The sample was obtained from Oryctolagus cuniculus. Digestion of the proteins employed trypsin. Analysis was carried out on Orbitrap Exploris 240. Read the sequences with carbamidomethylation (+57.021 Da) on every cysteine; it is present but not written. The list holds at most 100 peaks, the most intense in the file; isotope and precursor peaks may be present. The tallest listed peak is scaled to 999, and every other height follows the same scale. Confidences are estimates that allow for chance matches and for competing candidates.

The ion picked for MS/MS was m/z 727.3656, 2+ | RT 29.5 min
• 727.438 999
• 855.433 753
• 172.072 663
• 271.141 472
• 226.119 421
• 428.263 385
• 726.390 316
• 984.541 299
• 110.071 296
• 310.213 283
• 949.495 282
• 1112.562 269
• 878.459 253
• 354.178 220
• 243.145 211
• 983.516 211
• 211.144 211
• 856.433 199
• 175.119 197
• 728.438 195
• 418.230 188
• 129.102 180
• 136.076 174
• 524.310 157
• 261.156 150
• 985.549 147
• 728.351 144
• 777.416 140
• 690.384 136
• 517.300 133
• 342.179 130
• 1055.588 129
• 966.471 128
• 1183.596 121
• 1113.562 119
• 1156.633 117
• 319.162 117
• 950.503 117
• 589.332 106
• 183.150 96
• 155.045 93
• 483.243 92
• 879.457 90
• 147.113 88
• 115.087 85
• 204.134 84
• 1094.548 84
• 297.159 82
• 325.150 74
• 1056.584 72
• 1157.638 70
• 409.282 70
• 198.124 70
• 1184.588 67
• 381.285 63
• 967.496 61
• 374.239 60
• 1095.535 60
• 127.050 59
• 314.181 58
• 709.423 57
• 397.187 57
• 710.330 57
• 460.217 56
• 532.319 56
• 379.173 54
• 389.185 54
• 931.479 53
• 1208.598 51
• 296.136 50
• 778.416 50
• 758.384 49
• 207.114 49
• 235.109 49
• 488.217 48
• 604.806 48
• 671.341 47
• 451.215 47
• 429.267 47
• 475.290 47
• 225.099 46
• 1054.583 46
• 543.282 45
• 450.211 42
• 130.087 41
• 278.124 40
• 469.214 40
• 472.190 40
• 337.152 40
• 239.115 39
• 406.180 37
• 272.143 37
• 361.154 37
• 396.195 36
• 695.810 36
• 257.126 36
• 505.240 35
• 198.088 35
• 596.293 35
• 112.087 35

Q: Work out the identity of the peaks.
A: y1-H2O at 129.10, y1-NH3 at 130.09, imm. Y at 136.08, y1 at 147.11, b2-NH3 at 155.05, b2 at 172.07, a3 at 243.15, y2 at 261.16, b3 at 271.14, b3 iso1 at 272.14, a4 at 314.18, b4-NH3 at 325.15, b4 at 342.18, y3 at 374.24, y4 at 475.29, b5-NH3 at 488.22, b5 at 505.24, y6 at 589.33, y7 at 690.38, y8 at 777.42, y8 iso1 at 778.42, y9 at 878.46, y9 iso1 at 879.46, y10-H2O at 931.48, y10 at 949.50, y10 iso1 at 950.50, y11-H2O at 1094.55, y11-NH3 at 1095.54, y11 at 1112.56, y11 iso1 at 1113.56, y12 at 1183.60

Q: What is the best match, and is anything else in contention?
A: GNVAYATSTGGTINK
Confidence: very strong
Next best: none found

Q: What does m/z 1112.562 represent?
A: The peak at m/z 1112.562 is the ion y11, which here means the last 11 residues (YATSTGGTINK), charge 1+.